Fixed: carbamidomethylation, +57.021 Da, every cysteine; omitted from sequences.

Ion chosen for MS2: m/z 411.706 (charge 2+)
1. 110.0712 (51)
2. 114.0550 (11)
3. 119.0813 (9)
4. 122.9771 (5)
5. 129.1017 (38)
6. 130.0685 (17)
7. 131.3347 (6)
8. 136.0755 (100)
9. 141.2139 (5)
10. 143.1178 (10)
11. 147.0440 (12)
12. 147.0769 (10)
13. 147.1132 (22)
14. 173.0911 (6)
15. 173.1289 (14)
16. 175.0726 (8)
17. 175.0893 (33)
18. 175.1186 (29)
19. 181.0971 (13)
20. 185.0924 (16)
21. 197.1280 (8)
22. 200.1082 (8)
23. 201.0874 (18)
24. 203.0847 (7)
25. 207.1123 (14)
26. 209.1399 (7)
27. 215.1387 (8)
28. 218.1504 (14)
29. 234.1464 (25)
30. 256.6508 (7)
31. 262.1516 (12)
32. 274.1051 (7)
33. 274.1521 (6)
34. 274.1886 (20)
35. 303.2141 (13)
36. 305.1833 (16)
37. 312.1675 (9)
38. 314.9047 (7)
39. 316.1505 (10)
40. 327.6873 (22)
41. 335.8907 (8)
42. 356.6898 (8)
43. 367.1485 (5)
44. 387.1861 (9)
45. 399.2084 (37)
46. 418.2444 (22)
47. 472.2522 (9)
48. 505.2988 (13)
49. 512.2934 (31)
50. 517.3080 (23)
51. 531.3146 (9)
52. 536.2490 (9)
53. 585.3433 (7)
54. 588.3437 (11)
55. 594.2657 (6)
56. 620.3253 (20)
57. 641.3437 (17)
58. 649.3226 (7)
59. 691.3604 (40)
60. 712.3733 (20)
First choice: MADSLASK
Confidence: very high
Not ruled out: none close
Modifications: none | Theoretical neutral mass: 821.3953 Da | Intensity explained: 22% | Bonds covered: 6 of 7 | From protein: BET1-like protein (BET1L, Q9NYM9) | Position in protein: 24-31 | Order taken from the database: S4-L5
Peaks accounted for: 129.1017 (y1-H2O), 147.1132 (y1), 175.0893 (a2), 203.0847 (b2), 234.1464 (y2), 305.1833 (y3), 505.2988 (y5), 620.3253 (y6), 691.3604 (y7)

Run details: Sample source (organism): Homo sapiens. Conditions of this sample: strain: ARPE-19; material: late endosomes; genotype: wild type. Peptides were generated by digestion with trypsin. The experiment used Q Exactive HF as its mass spectrometer.